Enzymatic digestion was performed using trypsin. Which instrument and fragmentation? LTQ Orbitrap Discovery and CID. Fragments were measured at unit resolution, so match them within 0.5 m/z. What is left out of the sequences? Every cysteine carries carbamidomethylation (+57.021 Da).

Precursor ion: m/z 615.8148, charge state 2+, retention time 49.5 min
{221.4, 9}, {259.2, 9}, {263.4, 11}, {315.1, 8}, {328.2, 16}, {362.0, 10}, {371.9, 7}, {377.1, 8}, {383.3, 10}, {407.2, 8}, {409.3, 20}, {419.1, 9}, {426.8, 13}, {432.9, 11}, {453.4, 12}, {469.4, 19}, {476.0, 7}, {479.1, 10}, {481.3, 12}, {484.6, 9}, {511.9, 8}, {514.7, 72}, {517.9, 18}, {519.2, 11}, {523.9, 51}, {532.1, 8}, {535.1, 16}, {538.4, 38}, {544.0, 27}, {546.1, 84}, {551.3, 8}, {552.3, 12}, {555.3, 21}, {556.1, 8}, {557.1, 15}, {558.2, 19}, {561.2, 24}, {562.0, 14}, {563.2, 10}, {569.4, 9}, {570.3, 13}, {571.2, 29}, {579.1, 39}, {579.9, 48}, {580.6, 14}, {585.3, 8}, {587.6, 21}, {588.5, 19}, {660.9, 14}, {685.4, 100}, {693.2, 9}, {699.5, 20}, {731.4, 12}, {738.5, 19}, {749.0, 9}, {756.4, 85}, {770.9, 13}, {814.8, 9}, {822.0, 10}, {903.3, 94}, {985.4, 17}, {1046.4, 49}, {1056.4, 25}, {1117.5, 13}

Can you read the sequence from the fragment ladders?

The precursor appears at m/z 615.8148 with charge 2+; its neutral mass is 1229.615 Da.

We read the y series from the C-terminus, starting from water plus a proton (19.018):
y 409.3: +390.3 = a gap (residues unknown)
y 538.4: +129.1 = E
y 685.4: +147.0 = F
y 756.4: +71.0 = A
y 903.3: +146.9 = F
y 1046.4: +143.1 = a gap (residues unknown)
y 1117.5: +71.1 = A
Intact peptide (MH+) less the final y ion: 113.1 = L/I

Series: b; read from: N-terminus; start: a proton (1.007):
b 328.2: +327.2 = a gap (residues unknown)
b 546.1: +217.9 = a mass that would fit A + F, or A + M(+15.99), or M + S
b 693.2: +147.1 = F
b 985.4: +292.2 = a mass that would fit E + Y
b 1056.4: +71.0 = A
Taking water and the last b ion from MH+ leaves 156.2 = R

Joining the ladders at b 985.4 and y 409.3: 163.1 = Y

That gives LA[143.1 Da]FAFEYAR; these steps do not settle the rest. Mass does not tell L from I, so L stands for either.

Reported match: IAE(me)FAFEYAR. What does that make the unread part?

E(me) weighs 143.058, for the gap of 143.1.
Its calculated mass is 1229.608 Da, and the precursor gives 1229.615.

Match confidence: 0.90
Peaks accounted for: 685.4 (y5); 903.3 (y7); 756.4 (y6); 546.1 (b5); 523.9 (y8++); 1046.4 (y8); 538.4 (y4); 1056.4 (b9); 409.3 (y3); 985.4 (b8); 328.2 (b3); 1117.5 (y9); 693.2 (b6)